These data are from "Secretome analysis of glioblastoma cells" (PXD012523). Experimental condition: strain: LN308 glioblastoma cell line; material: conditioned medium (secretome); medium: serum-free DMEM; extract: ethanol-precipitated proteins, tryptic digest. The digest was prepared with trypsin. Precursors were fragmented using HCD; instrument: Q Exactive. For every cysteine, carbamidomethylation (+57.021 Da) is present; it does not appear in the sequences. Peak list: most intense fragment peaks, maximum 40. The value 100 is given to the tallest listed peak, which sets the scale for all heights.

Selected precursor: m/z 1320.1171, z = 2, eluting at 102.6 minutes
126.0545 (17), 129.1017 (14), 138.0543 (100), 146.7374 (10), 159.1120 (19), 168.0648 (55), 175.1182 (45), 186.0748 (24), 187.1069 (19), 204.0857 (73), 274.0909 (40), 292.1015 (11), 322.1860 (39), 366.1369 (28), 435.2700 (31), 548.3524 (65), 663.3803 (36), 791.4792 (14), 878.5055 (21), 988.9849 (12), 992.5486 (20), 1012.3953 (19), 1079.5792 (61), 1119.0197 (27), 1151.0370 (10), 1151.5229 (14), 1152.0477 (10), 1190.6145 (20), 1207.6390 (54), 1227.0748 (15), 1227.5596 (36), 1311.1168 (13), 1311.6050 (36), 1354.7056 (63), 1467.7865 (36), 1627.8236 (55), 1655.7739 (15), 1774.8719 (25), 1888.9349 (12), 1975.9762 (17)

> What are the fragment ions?
175.1182 -> y1, 322.1860 -> y2, 435.2700 -> y3, 548.3524 -> y4, 663.3803 -> y5, 791.4792 -> y6, 878.5055 -> y7, 992.5486 -> y8, 1079.5792 -> y9, 1207.6390 -> y10, 1354.7056 -> y11, 1467.7865 -> y12, 1627.8236 -> y13, 1774.8719 -> y14, 1888.9349 -> y15, 1975.9762 -> y16, 1119.0197 -> y18++, 187.1069 -> b2, 1012.3953 -> b9, 1190.6145 -> y10-NH3, 159.1120 -> a2, 1311.6050 -> precursor-NH3++

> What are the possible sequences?
SVTDCTSNFCLFQSNSKDLLFR
Conf.: confident

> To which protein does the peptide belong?
Serotransferrin (TF, Q29443, Bos taurus), residues 637 to 658.

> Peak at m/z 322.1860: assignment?
The ion y2 accounts for m/z 322.1860: the last 2 residues (FR), charge 1+.

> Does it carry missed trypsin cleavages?
Yes, 1; the enzyme did not cut after K17.

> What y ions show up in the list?
y1, y2, y3, y4, y5, y6, y7, y8, y9, y10, y11, y12, y13, y14, y15, y16 and y18.